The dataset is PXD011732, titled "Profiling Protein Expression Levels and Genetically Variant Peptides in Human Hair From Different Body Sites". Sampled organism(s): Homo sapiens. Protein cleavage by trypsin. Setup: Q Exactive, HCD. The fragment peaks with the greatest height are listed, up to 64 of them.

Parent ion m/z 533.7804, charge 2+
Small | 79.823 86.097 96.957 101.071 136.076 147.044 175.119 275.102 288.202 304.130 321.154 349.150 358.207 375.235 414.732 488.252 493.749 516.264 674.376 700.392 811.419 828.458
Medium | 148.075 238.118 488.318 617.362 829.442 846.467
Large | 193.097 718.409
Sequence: [Carbamidomethyl]-YQTELSLR [85%]
Modifications: carbamidomethylation on the N-terminus; Elemental formula: C46H75N13O16; Calculated mass: 1065.5455 Da; Precursor mass error: +0.7 ppm; Share of listed intensity explained: 78%; Backbone bonds with an ion: 7 of 7; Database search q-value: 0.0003; Protein's organism: Homo sapiens; Precursor neutral mass: 1065.546 Da
What each peak is:
a1 193.097
y6 718.409
y7 846.467
y7-NH3 829.442
y5 617.362
y4 488.318
immonium Y 136.076
b2 349.150
y1 175.119
y7-H2O 828.458
y3 375.235
y7-H2O++ 414.732
a2 321.154
immonium L/I 86.097
y6-H2O 700.392
immonium Q 101.071
y2 288.202
y3-NH3 358.207